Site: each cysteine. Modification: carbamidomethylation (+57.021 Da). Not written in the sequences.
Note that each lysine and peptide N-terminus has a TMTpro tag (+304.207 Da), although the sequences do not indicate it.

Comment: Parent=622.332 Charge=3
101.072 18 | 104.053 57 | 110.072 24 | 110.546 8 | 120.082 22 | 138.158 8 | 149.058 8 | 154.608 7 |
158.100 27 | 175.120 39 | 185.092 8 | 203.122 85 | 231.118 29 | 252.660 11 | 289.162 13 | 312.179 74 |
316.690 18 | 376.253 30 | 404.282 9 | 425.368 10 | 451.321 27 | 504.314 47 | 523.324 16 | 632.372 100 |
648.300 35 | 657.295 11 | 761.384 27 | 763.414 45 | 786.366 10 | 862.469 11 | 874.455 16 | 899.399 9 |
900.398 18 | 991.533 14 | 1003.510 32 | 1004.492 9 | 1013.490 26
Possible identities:
1) AQQMVEILTEENR - 99%
PTMs: only the fixed ones
Chemical formula: C72[13C]7H134N20[15N]2O27S
Matched intensity: 60%
Backbone bonds with an ion: 10 of 12
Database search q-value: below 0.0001
From protein: Angiomotin-like protein 1 (Amotl1, Q9D4H4)
Protein positions: 452-464
Organism: Mus musculus
Observed mass: 1863.974 Da
Residues whose order the peaks leave open: T9-E11
Fragment annotation:
101.072 → Q immonium
104.053 → M immonium
175.120 → y1
203.122 → int. MV-28
231.118 → int. MV
289.162 → y2
376.253 → b1
504.314 → b2
632.372 → b3
648.300 → y5
761.384 → y6
763.414 → b4
991.533 → b6
1003.510 → y8

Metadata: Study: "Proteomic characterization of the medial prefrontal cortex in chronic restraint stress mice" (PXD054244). The sample analysed here came from Mus musculus. Experimental condition: material: medial prefrontal cortex. Protein digestion was performed with trypsin. Acquisition instrument: Orbitrap Fusion Lumos.